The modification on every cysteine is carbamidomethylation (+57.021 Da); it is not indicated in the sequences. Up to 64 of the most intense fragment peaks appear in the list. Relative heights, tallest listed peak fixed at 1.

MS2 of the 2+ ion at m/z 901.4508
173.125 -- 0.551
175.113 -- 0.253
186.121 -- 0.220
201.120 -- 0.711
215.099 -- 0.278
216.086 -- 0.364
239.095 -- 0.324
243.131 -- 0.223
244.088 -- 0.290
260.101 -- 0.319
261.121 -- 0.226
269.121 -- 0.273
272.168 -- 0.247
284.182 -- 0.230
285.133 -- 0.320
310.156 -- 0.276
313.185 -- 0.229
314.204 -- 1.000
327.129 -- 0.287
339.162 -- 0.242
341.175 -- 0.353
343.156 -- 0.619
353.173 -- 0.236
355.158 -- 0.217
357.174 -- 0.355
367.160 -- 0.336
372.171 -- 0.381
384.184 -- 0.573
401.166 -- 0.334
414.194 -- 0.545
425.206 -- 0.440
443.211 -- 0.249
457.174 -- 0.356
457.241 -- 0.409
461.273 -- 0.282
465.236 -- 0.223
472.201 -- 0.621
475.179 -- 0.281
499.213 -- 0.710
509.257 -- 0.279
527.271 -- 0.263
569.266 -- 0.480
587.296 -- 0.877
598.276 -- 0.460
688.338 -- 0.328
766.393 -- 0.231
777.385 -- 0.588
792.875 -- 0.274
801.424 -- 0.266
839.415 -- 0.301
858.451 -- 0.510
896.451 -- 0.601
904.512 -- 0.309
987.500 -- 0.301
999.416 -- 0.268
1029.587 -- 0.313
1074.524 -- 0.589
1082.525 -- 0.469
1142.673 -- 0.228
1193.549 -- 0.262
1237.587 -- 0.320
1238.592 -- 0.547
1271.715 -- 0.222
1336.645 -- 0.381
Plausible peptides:
1) SLLFMQWGQIVDHDL - 99%
Mods: none | Chemical formula: C83H124N20O23S | Calculated monoisotopic mass: 1800.8869 Da | Precursor mass error: +0.1 ppm | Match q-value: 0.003 | Order not shown by the fragments: S1-L2, M5-Q6, Q9-I10, H13-L15
Peak identities:
ion	m/z
a2	173.125
b2	201.120
b3	314.204
y3	384.184
b4	461.273
y4	499.213
y5	598.276
y13-NH3^2+	792.875
y7	839.415
y8	896.451
b9-NH3	1074.524
y9	1082.525
y10-NH3	1193.549

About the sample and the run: Protein cleavage by trypsin. The data come from impact II.